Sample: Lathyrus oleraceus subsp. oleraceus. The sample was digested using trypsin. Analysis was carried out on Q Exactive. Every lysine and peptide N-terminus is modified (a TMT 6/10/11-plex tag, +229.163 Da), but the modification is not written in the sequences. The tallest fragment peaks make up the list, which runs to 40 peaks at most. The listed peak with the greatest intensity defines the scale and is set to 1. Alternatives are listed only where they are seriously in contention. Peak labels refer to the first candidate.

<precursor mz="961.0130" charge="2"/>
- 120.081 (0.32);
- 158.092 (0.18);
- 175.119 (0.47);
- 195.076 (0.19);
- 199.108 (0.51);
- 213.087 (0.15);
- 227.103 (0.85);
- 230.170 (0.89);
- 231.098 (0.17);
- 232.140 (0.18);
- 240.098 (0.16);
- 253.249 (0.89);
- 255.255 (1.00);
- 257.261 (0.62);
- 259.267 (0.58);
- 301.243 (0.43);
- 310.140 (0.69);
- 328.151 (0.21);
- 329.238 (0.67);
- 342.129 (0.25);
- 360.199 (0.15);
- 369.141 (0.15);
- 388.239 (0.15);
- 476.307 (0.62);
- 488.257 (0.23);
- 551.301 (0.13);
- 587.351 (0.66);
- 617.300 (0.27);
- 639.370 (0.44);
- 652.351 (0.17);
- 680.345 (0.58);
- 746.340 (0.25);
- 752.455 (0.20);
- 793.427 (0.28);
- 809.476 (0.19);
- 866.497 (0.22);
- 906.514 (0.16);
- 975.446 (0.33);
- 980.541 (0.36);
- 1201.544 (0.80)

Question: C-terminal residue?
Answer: It is arginine (R).

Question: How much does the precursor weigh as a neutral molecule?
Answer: (m/z − 1.00728) × 2 = 1920.011 Da.

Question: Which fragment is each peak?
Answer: y1 +R (175.119), y5 (587.351), b2 +GT (388.239), b3 +Y (551.301), b4 +E (680.345), b5 +I (793.427), b6 +I (906.514), y1-17 (158.092), a4 (652.351), whole tag (230.170)

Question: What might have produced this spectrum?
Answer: GTYEIISPEDIGLER [0.99]

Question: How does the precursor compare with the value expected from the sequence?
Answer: The expected m/z is 961.0094, making the error +3.7 ppm.

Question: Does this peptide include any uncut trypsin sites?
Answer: No site was missed.